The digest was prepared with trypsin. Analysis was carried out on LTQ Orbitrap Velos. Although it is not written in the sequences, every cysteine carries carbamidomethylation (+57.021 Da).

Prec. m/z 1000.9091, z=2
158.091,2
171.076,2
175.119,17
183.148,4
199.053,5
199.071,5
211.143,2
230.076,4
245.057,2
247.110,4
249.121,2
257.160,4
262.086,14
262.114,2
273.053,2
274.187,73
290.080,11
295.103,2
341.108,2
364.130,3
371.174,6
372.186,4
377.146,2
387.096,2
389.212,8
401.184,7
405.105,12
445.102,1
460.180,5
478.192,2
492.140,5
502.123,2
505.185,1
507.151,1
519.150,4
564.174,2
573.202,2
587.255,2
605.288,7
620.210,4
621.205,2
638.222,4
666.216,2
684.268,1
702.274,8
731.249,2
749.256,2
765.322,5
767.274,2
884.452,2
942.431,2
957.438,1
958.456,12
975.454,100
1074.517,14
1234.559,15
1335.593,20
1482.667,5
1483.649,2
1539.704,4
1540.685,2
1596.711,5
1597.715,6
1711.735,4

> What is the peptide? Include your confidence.
CEDGGFTCVPLCSEDVR
Estimated confidence: secure
Alternatives: none close

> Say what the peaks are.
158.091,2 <y1-NH3>
171.076,2 <unassigned>
175.119,17 <y1>
183.148,4 <internal PL-CO>
199.053,5 <unassigned>
199.071,5 <unassigned>
211.143,2 <internal PL>
230.076,4 <internal DGG>
245.057,2 <unassigned>
247.110,4 <unassigned>
249.121,2 <internal FT>
257.160,4 <y2-NH3>
262.086,14 <a2>
262.114,2 <unassigned>
273.053,2 <unassigned>
274.187,73 <y2>
290.080,11 <b2>
295.103,2 <unassigned>
341.108,2 <unassigned>
364.130,3 <unassigned>
371.174,6 <internal PLC>
372.186,4 <y3-NH3>
377.146,2 <internal DGGF>
387.096,2 <b3-H2O>
389.212,8 <y3>
401.184,7 <unassigned>
405.105,12 <b3>
445.102,1 <unassigned>
460.180,5 <unassigned>
478.192,2 <unassigned>
492.140,5 <internal CSED>
502.123,2 <unassigned>
505.185,1 <unassigned>
507.151,1 <unassigned>
519.150,4 <b5>
564.174,2 <unassigned>
573.202,2 <unassigned>
587.255,2 <unassigned>
605.288,7 <y5>
620.210,4 <unassigned>
621.205,2 <unassigned>
638.222,4 <a6>
666.216,2 <b6>
684.268,1 <unassigned>
702.274,8 <internal PLCSED>
731.249,2 <unassigned>
749.256,2 <b7-H2O>
765.322,5 <y6>
767.274,2 <unassigned>
884.452,2 <unassigned>
942.431,2 <unassigned>
957.438,1 <y8-H2O>
958.456,12 <unassigned>
975.454,100 <y8>
1074.517,14 <y9>
1234.559,15 <y10>
1335.593,20 <y11>
1482.667,5 <y12>
1483.649,2 <unassigned>
1539.704,4 <unassigned>
1540.685,2 <unassigned>
1596.711,5 <y14>
1597.715,6 <y14 iso1>
1711.735,4 <y15>

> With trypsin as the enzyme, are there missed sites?
None present.

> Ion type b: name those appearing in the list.
b2, b3, b5 and b6.